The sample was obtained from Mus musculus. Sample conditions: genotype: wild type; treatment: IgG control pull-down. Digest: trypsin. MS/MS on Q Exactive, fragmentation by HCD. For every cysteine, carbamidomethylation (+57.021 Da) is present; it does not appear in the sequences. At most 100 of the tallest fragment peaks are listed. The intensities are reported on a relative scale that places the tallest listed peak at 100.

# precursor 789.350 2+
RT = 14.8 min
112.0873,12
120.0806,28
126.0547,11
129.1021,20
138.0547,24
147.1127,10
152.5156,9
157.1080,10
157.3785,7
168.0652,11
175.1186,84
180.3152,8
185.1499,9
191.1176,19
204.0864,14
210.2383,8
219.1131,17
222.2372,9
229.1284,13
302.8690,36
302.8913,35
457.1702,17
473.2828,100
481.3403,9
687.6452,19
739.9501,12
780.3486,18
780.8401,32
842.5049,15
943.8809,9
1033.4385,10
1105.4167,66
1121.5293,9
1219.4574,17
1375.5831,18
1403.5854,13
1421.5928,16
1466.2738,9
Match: none found